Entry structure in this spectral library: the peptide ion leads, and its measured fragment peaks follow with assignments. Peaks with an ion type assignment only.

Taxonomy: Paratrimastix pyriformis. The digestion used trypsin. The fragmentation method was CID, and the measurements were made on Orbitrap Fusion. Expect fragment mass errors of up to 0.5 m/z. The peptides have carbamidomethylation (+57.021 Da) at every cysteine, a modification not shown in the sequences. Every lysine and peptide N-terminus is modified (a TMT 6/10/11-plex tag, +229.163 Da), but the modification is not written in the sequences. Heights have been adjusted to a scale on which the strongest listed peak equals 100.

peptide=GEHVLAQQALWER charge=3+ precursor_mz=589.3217
553.39 : 100 (b3); 546.89 : 88 (b8++); 326.74 : 87 (b4++); 383.25 : 72 (b5++); 674.41 : 70 (y5); 418.76 : 68 (b6++); 1001.72 : 64 (y8); 582.26 : 64 (b9++)
802.53 : 60 (y6); 482.74 : 58 (b7++); 490.23 : 48 (y3); 603.28 : 41 (y4); 930.55 : 41 (y7); 652.33 : 41 (b4); 638.84 : 38 (b10++); 277.19 : 29 (b3++)
1114.70 : 23 (y9); 491.20 : 21 (y3 M+1); 796.47 : 20 (b12++); 765.33 : 17 (b5); 456.85 : 16 (y7-H2O++); 836.30 : 15 (b6); 304.26 : 13 (y2); 416.23 : 12 (b2)
931.59 : 11 (y7 M+1); 913.48 : 9 (y7-NH3); 984.49 : 9 (y8-NH3)
Confidence in the match: 0.99

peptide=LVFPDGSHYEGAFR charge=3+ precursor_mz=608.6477
512.32 : 100 (y9++); 801.65 : 79 (b5); 742.37 : 62 (y6); 440.29 : 39 (y7++); 401.25 : 38 (b5++); 579.17 : 33 (y5); 602.64 : 26 (prec-H2O+++); 945.55 : 25 (b7)
589.38 : 24 (b3); 541.90 : 21 (b8++); 450.30 : 19 (y4); 687.92 : 19 (b10++); 442.34 : 14 (b2); 532.81 : 13 (b8-H2O++); 473.36 : 13 (b7++); 343.32 : 11 (b1)
Confidence in the match: 0.99

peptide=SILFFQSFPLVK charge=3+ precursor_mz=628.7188
591.39 : 100 (b8-H2O++); 685.43 : 93 (y4); 343.25 : 45 (y4++); 517.84 : 40 (b7-H2O++); 754.96 : 33 (b11++); 1199.78 : 27 (b8); 376.24 : 24 (y1); 686.31 : 20 (y4 M+1)
526.87 : 15 (b7++); 475.45 : 13 (y2); 600.45 : 12 (b8++); 460.22 : 11 (y6++); 588.16 : 8 (y3); 690.24 : 7 (b4); 705.47 : 7 (b10++); 483.39 : 6 (b6++)
648.84 : 5 (b9++); 416.77 : 5 (y5++)
Confidence in the match: 0.99

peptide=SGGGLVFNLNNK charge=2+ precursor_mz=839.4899
700.36 : 100 (b6); 601.32 : 70 (b5); 978.54 : 53 (y6); 604.25 : 41 (y3); 961.53 : 35 (b8); 573.30 : 31 (a5); 602.29 : 30 (b5 M+1); 376.26 : 29 (y1)
1077.63 : 29 (y7); 490.37 : 27 (y2); 717.43 : 27 (y4); 1190.73 : 26 (y8); 488.31 : 22 (b4)
Confidence in the match: 0.99